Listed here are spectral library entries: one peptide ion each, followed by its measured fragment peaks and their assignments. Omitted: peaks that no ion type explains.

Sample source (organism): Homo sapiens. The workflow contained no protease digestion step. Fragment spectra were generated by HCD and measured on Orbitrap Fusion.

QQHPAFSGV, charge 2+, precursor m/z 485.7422
84.0443	12	immonium Q-NH3
101.0709	9	a1
110.0712	58	immonium H
118.0862	71	y1
120.0807	57	immonium F
141.1022	9	int(PA-CO)
145.0607	16	int(SG)
157.0971	7	y2-H2O
169.0972	15	int(PA)
175.1077	66	y2
235.1075	7	int(FS)
235.1191	15	int(HP)
239.1139	15	b2-H2O
262.1399	29	y3
306.1562	8	int(HPA)
376.1729	41	b3-H2O
377.1569	37	b3-NH3
394.1834	33	b3
398.6911	8	b7(2+)
418.1962	12	b8-H2O(2+)
427.2013	15	b8(2+)
474.2098	10	b4-NH3
476.7355	100	prec-H2O(2+)
544.2629	14	b5-H2O
545.2476	31	b5-NH3
562.2731	16	b5
577.2982	12	y6
691.3304	10	b6-H2O
692.3157	26	b6-NH3
709.3410	23	b6
778.3625	8	b7-H2O
779.3483	16	b7-NH3
796.3730	13	b7
835.3828	8	b8-H2O
836.3685	23	b8-NH3
853.3932	17	b8
Reliability: very high

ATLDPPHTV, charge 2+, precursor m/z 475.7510
86.0964	37	immonium L/I
100.0756	12	y1-H2O
110.0712	16	immonium H
118.0862	5	y1
145.0972	21	a2
155.0816	5	b2-H2O
173.0922	27	b2
187.1443	12	int(TL-CO)
197.1287	3	int(TL-H2O)
201.1235	5	y2-H2O
207.1241	2	int(PH-CO)
215.1393	4	int(TL)
219.1342	3	y2
229.1185	8	int(LD)
235.1192	18	int(PH)
239.1143	6	int(HT)
268.1659	17	b3-H2O
275.6531	6	y5(2+)
330.1664	4	int(TLD)
332.1724	2	int(PPH)
336.1667	2	int(PHT)
338.1826	10	y3-H2O
356.1931	10	y3
383.1932	3	b4-H2O
389.7090	9	y7(2+)
401.2036	18	b4
433.2193	3	int(PPHT)
435.2356	6	y4-H2O
440.2327	4	y8(2+)
453.2458	8	y4
466.7463	16	prec-H2O(2+)
532.2885	8	y5-H2O
550.2990	100	y5
647.3164	3	y6-H2O
665.3256	26	y6
778.4090	24	y7
Reliability: very high

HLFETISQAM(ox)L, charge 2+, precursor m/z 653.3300
101.0705	9	immonium Q
110.0707	40	immonium H
120.0803	10	immonium F
132.1017	8	y1
215.1385	34	y2-CH4SO
216.0971	11	int(SQ)
219.0791	23	int(AM(ox))
223.1548	41	a2
251.1497	53	b2
279.1366	62	y2
286.1762	8	y3-CH4SO
287.1353	8	int(SQA)
347.1376	5	int(QAM(ox))
350.1736	40	y3
362.1956	7	b6-H2O(2+)
371.1994	9	b6(2+)
380.2070	23	b3-H2O
398.2174	8	b3
405.7117	10	b7-H2O(2+)
414.7177	8	b7(2+)
434.1700	11	int(SQAM(ox))
469.7404	11	b8-H2O(2+)
478.2321	9	y4
501.2681	5	y5-CH4SO
514.2631	55	b9(2+)
527.2610	17	b4
565.2643	54	y5
578.7772	8	b10-H2O(2+)
579.2724	12	b10-NH3(2+)
587.7809	100	b10(2+)
610.2973	32	b5-H2O
621.3278	41	prec-CH4SO(2+)
628.3084	37	b5
644.3225	20	prec-H2O(2+)
713.3978	11	a6
723.3815	27	b6-H2O
741.3916	95	b6
810.4107	16	b7-H2O
828.4243	20	b7
938.4714	22	b8-H2O
956.4815	44	b8
991.5038	9	y9-CH4SO
1009.5015	8	b9-H2O
1027.5192	71	b9
1174.5526	12	b10
Reliability: very high

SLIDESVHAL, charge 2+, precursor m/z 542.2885
86.0971	72	immonium L/I
110.0722	33	immonium H
132.1030	3	y1
173.1302	100	a2
181.1102	4	int(HA-CO)
201.1255	56	b2
209.1055	12	int(HA)
229.1208	6	int(ID)
237.1371	3	int(VH)
245.0794	5	int(DE)
314.1016	6	int(DES-H2O)
314.2109	11	b3
324.1706	3	int(SVH)
332.1126	4	int(DES)
340.2015	27	y3
429.2390	4	b4
439.2713	4	y4
442.2347	17	y8(2+)
526.3043	10	y5
533.2936	8	prec-H2O(2+)
558.2829	3	b5
637.3376	3	y6-H2O
655.3486	16	y6
752.3655	10	y7-H2O
770.3763	64	y7
883.4620	72	y8
Reliability: very high